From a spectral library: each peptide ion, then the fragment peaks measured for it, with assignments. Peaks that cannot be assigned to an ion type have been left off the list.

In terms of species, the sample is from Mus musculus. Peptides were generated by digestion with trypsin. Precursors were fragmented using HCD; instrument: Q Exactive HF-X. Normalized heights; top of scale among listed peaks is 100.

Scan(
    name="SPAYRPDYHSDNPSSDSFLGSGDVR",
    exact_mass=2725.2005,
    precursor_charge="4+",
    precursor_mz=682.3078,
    ms2=[
    (257.160, 2, "y2-NH3"),
    (274.187, 50, "y2"),
    (317.108, 1, "SDN internal"),
    (343.186, 2, "y7-H2O++"),
    (352.191, 2, "y7++"),
    (387.150, 3, "PSSD internal"),
    (389.218, 1, "y3"),
    (446.236, 7, "y4"),
    (468.537, 1, "b12+++"),
    (474.182, 2, "PSSDS internal"),
    (533.268, 17, "y5"),
    (572.278, 6, "y6-H2O"),
    (590.289, 100, "y6"),
    (693.792, 3, "b12-NH3++"),
    (702.301, 24, "b12++"),
    (787.372, 11, "b7"),
    (794.343, 9, "b14++"),
    (886.368, 5, "b16-H2O++"),
    (895.373, 20, "b16++"),
    (929.885, 41, "b17-H2O++"),
    (938.891, 25, "b17++"),
    (1003.417, 14, "b18-H2O++"),
    (1012.424, 11, "b18++"),
    (1139.540, 1, "y11"),
    (1174.527, 2, "b10"),
    (1289.557, 4, "b11"),
    (1403.596, 8, "b12")
]
)
Certainty: 99%

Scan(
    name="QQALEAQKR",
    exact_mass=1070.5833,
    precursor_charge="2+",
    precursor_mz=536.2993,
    ms2=[
    (84.045, 23, "E-H2O immonium"),
    (84.081, 42, "K-NH3 immonium"),
    (86.097, 36, "L/I immonium"),
    (175.119, 59, "y1"),
    (240.098, 47, "b2-NH3"),
    (311.135, 64, "b3-NH3"),
    (502.311, 41, "y4"),
    (527.297, 86, "prec-H2O++"),
    (527.793, 100, "prec-NH3++"),
    (631.352, 52, "y5"),
    (641.334, 64, "b6"),
    (744.434, 25, "y6"),
    (769.392, 48, "b7"),
    (815.471, 66, "y7"),
    (926.497, 7, "y8-NH3")
]
)
Certainty: 99%